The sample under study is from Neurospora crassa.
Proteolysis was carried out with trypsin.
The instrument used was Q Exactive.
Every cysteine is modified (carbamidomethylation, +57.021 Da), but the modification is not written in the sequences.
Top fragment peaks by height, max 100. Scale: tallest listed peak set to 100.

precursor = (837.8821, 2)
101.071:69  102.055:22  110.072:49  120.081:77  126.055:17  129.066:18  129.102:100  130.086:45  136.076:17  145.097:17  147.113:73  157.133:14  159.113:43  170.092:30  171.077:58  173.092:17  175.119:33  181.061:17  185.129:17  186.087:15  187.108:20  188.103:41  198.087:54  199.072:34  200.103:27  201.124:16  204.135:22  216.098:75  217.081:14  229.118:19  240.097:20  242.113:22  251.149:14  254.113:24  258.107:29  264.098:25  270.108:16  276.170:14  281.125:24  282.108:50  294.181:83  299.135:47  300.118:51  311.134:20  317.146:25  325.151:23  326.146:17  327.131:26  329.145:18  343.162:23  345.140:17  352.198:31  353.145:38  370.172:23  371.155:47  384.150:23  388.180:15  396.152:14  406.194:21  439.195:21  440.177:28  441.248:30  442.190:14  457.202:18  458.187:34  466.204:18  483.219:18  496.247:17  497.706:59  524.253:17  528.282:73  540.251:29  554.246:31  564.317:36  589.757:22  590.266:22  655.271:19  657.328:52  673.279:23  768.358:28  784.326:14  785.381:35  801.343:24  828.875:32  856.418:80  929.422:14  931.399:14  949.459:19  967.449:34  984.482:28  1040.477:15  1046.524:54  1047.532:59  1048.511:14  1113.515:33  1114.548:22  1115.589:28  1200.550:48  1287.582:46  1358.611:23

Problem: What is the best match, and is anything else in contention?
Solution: QSTASSEQAQESFFK
Match probability: 0.99

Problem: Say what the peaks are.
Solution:
m/z 129.102: y1-H2O
m/z 294.181: y2
m/z 856.418: y7
m/z 120.081: imm. F
m/z 216.098: b2
m/z 147.113: y1
m/z 528.282: y4
m/z 101.071: a1
m/z 198.087: b2-H2O
m/z 657.328: y5
m/z 300.118: b3-NH3
m/z 1200.550: y10
m/z 371.155: b4-NH3
m/z 299.135: b3-H2O
m/z 1287.582: y11
m/z 130.086: y1-NH3
m/z 188.103: a2
m/z 785.381: y6
m/z 967.449: y8-NH3
m/z 458.187: b5-NH3
m/z 199.072: b2-NH3
m/z 1113.515: y9
m/z 828.875: p-H2O^2
m/z 441.248: y3
m/z 258.107: int(EQ)
m/z 768.358: y6-NH3
m/z 984.482: y8
m/z 200.103: int(QA)
m/z 327.131: int(SEQ-H2O)
m/z 317.146: b3
m/z 801.343: b8-H2O
m/z 370.172: b4-H2O
m/z 673.279: b7-H2O
m/z 1358.611: y12
m/z 102.055: imm. E
m/z 311.134: int(EQA-H2O)
m/z 240.097: int(EQ-H2O)
m/z 329.145: int(EQA)
m/z 457.202: b5-H2O
m/z 173.092: int(TA)
m/z 345.140: int(SEQ)
m/z 145.097: int(TA-CO)
m/z 388.180: b4
m/z 276.170: y2-H2O
m/z 217.081: int(SE)

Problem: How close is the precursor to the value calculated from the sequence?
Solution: m/z (calc) = 837.8839; error = -2.2 ppm.

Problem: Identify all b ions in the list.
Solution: b2, b3 and b4.